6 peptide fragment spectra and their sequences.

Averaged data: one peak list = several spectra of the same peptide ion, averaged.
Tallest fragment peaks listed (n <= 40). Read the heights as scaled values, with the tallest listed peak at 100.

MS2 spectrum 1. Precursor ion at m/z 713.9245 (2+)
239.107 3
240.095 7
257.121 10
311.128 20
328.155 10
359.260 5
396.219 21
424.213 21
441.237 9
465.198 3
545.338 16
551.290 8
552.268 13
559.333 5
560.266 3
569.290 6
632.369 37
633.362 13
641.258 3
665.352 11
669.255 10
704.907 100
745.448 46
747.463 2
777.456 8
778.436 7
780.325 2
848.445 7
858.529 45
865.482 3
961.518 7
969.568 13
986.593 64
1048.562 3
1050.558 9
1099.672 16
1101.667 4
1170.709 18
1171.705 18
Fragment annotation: 359.260 y3 | 545.338 y4 | 632.369 y5 | 745.448 y6 | 858.529 y7 | 986.593 y8 | 1099.672 y9 | 1170.709 y10 | 257.121 b2 | 328.155 b3 | 441.237 b4 | 569.290 b5 | 969.568 y8-NH3 | 239.107 b2-H2O | 240.095 b2-NH3 | 311.128 b3-NH3 | 424.213 b4-NH3 | 551.290 b5-H2O | 552.268 b5-NH3 | 665.352 b6-NH3 | 777.456 b7-H2O | 778.436 b7-NH3 | 1050.558 b9-H2O | 704.907 precursor-H2O^2 | 633.362 y5 isotope | 1171.705 y10 isotope
Best hit: QQAIQIISWLVK, secure

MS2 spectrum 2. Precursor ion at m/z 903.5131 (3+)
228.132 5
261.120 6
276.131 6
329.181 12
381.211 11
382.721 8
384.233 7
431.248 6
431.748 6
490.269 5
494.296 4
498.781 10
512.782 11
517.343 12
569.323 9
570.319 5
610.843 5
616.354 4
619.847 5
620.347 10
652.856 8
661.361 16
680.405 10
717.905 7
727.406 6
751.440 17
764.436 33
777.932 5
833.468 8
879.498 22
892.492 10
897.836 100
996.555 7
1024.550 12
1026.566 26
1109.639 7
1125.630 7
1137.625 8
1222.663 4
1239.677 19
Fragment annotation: 517.343 y4 | 680.405 y5 | 751.440 y6 | 879.498 y7 | 1026.566 y8 | 1125.630 y9 | 1239.677 y10 | 620.347 y10^2 | 727.406 y12^2 | 777.932 y13^2 | 381.211 b4-NH3 | 494.296 b5-NH3 | 764.436 b7-NH3 | 382.721 b7-NH3^2 | 431.248 b8-NH3^2 | 1024.550 b9-NH3 | 512.782 b9-NH3^2 | 1137.625 b10-NH3 | 569.323 b10-NH3^2 | 619.847 b11-NH3^2 | 833.468 b15-NH3^2 | 897.836 precursor-NH3^3 | 228.132 internal LN | 261.120 internal PY | 276.131 internal FQ | 329.181 internal TLN | 384.233 internal LRN | 431.748 b8-NH3^2 isotope
Best hit: QGLVLRNPYITTLNVFQAYTLKR, probable

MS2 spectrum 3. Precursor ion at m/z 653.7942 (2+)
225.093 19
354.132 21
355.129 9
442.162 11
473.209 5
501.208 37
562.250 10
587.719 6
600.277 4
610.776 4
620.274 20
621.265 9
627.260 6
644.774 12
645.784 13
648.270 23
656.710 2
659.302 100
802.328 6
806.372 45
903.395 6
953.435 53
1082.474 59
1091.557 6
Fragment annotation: 562.250 y5 | 659.302 y6 | 806.372 y7 | 953.435 y8 | 1082.474 y9 | 225.093 b2 | 354.132 b3 | 501.208 b4 | 648.270 b5 | 802.328 b7 | 903.395 b8 | 473.209 a4 | 620.274 a5 | 644.774 precursor-H2O^2 | 355.129 b3 isotope
Best hit: SHEFFPGTNDR, secure

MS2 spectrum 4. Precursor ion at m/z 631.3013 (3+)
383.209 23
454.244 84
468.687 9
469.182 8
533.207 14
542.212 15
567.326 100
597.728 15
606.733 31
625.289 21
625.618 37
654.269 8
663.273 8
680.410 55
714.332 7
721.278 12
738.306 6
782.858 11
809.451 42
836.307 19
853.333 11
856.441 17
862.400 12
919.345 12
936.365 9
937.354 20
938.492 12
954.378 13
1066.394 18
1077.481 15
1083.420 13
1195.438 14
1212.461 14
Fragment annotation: 383.209 y3 | 454.244 y4 | 567.326 y5 | 680.410 y6 | 809.451 y7 | 938.492 y8 | 714.332 y13^2 | 782.858 y14^2 | 738.306 b7 | 853.333 b8 | 954.378 b9 | 1083.420 b10 | 542.212 b10^2 | 1212.461 b11 | 606.733 b11^2 | 663.273 b12^2 | 721.278 b7-NH3 | 836.307 b8-NH3 | 936.365 b9-H2O | 937.354 b9-NH3 | 468.687 b9-H2O^2 | 469.182 b9-NH3^2 | 1066.394 b10-NH3 | 533.207 b10-H2O^2 | 1195.438 b11-NH3 | 597.728 b11-H2O^2 | 654.269 b12-H2O^2 | 625.289 precursor-H2O^3 | 625.618 precursor-NH3^3
Best hit: QAQHGTDDTEELLAAHR, secure

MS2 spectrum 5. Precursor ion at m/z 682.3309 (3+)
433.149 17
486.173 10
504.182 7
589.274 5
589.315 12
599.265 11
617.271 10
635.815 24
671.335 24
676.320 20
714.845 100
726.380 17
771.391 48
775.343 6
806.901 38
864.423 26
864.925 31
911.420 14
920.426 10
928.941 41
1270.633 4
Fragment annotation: 589.315 y5 | 726.380 y6 | 1270.633 y11 | 635.815 y11^2 | 671.335 y12^2 | 714.845 y13^2 | 771.391 y14^2 | 806.901 y15^2 | 864.423 y16^2 | 928.941 y17^2 | 433.149 b4 | 504.182 b5 | 617.271 b6 | 775.343 b8 | 920.426 y17-NH3^2 | 486.173 b5-H2O | 599.265 b6-H2O | 589.274 a6 | 676.320 precursor-H2O^3 | 864.925 y16^2 isotope
Best hit: TSEDALSASENTLHDIVSR, secure

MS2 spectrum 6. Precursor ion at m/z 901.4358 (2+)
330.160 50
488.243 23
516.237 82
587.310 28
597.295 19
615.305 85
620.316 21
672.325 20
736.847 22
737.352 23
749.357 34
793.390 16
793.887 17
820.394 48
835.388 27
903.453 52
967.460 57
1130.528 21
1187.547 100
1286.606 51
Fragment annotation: 620.316 y6 | 749.357 y7 | 820.394 y8 | 967.460 y9 | 1130.528 y10 | 1187.547 y11 | 1286.606 y12 | 736.847 y13^2 | 793.390 y14^2 | 330.160 b3 | 516.237 b4 | 615.305 b5 | 672.325 b6 | 835.388 b7 | 597.295 b5-H2O | 488.243 a4 | 587.310 a5 | 737.352 y13^2 isotope | 793.887 y14^2 isotope
Best hit: SELWVGYFAESGDLTK, secure

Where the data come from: In terms of species, the sample is from Zea mays. Spectra were acquired by CID fragmentation.